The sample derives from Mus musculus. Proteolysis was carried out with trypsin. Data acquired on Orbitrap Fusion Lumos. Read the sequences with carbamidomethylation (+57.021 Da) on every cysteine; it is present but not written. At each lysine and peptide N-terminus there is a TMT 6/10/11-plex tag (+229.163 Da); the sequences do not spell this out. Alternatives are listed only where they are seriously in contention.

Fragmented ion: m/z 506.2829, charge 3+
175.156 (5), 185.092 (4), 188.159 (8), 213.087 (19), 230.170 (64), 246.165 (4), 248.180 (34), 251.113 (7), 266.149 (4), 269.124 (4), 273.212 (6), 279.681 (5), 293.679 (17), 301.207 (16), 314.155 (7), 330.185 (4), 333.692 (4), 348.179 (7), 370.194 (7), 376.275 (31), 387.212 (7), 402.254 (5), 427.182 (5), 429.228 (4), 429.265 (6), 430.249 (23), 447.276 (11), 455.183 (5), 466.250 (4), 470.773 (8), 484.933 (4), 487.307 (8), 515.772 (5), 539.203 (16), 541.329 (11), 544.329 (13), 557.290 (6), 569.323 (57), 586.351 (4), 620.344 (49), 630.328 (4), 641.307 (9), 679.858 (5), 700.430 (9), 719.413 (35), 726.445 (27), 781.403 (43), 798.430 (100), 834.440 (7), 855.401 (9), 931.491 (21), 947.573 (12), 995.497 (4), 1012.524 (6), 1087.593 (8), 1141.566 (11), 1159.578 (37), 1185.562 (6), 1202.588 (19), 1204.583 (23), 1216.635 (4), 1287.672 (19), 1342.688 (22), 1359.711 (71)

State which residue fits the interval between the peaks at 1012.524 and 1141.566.
The two peaks differ by 129.042; this matches glutamate (E), residue mass 129.043.

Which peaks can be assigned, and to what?
798.430: b5+
230.170: intact tag
569.323: b3-NH3+
620.344: y3+
781.403: b5-NH3+
719.413: y4+
376.275: y1+
430.249: b2+
931.491: y6+
213.087: internal PD
293.679: b3++
301.207: b1+
1141.566: b8+
487.307: y2-H2O+
1087.593: y7+
834.440: y5+
1012.524: b7+
273.212: a1+
402.254: a2+
427.182: internal PDVD
995.497: b7-NH3+
1216.635: y8+
466.250: y6++
333.692: b4-NH3++
586.351: b3+
185.092: internal PD-CO

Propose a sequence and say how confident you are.
AERPDVDEK
Estimated confidence: 99%

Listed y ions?
y1, y3, y4, y5, y6, y7 and y8.

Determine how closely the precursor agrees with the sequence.
By calculation the m/z is 506.2839, which means an error of -2.0 ppm.

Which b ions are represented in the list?
b1, b2, b3, b5, b7 and b8.